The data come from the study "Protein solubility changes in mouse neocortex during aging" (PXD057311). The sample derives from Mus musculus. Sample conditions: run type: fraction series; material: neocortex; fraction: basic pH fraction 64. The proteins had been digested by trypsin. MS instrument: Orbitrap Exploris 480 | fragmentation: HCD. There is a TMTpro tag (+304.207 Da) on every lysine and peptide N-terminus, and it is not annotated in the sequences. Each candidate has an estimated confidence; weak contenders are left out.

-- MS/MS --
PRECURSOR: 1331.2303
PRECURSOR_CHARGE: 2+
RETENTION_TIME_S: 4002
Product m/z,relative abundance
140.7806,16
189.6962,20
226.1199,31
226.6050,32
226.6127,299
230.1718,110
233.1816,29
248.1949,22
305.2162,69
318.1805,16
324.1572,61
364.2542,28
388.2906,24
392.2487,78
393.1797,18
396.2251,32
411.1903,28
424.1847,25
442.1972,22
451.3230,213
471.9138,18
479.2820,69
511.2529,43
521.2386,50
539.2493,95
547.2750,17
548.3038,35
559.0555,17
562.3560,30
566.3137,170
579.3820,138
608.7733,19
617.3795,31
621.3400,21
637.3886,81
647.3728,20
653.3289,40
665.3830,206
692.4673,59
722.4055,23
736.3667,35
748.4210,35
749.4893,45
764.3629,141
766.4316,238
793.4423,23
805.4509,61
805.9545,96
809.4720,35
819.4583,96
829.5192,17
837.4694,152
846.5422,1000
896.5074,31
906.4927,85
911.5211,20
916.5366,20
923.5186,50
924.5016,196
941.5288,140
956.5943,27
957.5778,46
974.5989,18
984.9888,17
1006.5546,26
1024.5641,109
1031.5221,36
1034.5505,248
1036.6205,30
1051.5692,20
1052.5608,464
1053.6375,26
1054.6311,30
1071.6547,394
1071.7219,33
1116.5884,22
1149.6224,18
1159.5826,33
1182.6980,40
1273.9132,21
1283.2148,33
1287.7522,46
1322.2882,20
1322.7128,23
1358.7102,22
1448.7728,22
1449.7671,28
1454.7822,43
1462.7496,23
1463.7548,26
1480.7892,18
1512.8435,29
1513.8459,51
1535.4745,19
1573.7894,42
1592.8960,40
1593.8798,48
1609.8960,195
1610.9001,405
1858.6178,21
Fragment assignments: QP internal at 226.1199, intact tag at 305.2162, PPE internal at 324.1572, a1 at 364.2542, b1 at 392.2487, QPGL internal at 396.2251, PPES internal at 411.1903, PESQ internal at 442.1972, y1 at 451.3230, b2 at 479.2820, PPESQ internal at 539.2493, b3-H2O at 548.3038, y2-NH3 at 562.3560, b3 at 566.3137, y2 at 579.3820, PQPGLQ internal at 621.3400, a4 at 637.3886, b4-H2O at 647.3728, b4 at 665.3830, y3 at 692.4673, b5-H2O at 748.4210, y4 at 749.4893, b5 at 766.4316, y12(2+) at 805.4509, y12(2+) 13C at 805.9545, a6 at 809.4720, b6-H2O at 819.4583, y5-NH3 at 829.5192, b6 at 837.4694, y5 at 846.5422, a7 at 896.5074, b7-H2O at 906.4927, b7 at 924.5016, y6-NH3 at 957.5778, y6 at 974.5989, a8 at 1024.5641, b8-H2O at 1034.5505, b8 at 1052.5608, y7-NH3 at 1054.6311, y7 at 1071.6547, b9 at 1149.6224, y8-NH3 at 1182.6980, p-NH3(2+) at 1322.7128, b12 at 1462.7496, b12 13C at 1463.7548, y11 at 1512.8435, y11 13C at 1513.8459, b13-NH3 at 1573.7894, y12 at 1609.8960
Interpretation: SSSVTASQPPESQPQPGLQK, probability 99%
Calculated mass: 2660.4267 Da
Precursor mass error: +7.3 ppm
Explained intensity: 69%
Bond coverage: 17 of 19
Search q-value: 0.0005
From protein: Protein PRRC2B (Prrc2b, Q7TPM1)
Residues: 98-117
Taxon: Mus musculus
Order not shown by the fragments: P10-S12